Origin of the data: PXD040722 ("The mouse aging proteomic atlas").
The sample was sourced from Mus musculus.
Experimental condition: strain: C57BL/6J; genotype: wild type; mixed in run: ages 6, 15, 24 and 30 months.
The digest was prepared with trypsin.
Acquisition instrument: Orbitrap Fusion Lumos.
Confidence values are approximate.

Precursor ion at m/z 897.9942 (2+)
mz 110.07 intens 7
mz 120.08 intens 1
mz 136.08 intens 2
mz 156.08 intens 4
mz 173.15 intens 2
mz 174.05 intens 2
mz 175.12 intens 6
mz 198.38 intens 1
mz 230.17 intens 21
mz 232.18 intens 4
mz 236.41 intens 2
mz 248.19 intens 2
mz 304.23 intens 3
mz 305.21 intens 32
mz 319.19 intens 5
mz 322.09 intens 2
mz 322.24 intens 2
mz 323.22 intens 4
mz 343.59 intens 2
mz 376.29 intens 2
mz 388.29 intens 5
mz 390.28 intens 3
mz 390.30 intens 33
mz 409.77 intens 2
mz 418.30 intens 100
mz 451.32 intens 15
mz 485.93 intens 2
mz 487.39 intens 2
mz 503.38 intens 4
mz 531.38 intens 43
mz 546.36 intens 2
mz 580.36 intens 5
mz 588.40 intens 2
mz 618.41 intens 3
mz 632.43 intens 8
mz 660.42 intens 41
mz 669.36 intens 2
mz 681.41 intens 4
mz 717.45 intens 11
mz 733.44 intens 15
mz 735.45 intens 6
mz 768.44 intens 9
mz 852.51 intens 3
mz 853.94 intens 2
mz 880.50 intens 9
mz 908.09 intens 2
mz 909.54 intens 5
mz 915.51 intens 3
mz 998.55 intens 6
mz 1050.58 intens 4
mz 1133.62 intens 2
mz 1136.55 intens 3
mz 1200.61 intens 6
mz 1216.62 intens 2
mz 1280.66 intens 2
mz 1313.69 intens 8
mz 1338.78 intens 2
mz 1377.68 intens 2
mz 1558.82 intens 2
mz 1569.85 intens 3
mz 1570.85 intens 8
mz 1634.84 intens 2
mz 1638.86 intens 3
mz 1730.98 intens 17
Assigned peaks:
451.32: y(1)+ +K(tmtpro)
580.36: y(2)+ +E
681.41: y(3)+ +T
768.44: y(4)+ +S
915.51: y(5)+ +F
1377.68: y(9)+
418.30: b(1)+ +(tmtpro)-I
531.38: b(2)+ +L
618.41: b(3)+ +S
733.44: b(4)+ +D
998.55: y(6)-CH4SO+
1200.61: y(8)-CH4SO+
1313.69: y(9)-CH4SO+
1050.58: b(7)-CH4SO+
1280.66: b(9)-CH4SO+
390.30: a(1)+
503.38: a(2)+
120.08: Imm-F
305.21: intact tag
Best candidate: (tmtpro)-ILSDM(ox)FSTEK(tmtpro) - very high, 99%
PTMs: a TMTpro tag on the N-terminus, oxidation on M5 and a TMTpro tag on K10 | Calculated mass: 1793.9730 Da | Precursor mass error: +0.5 ppm | Matched intensity: 57% | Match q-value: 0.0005 | From protein: Carboxylesterase 1C (Ces1c, P23953) | Order taken from the database: none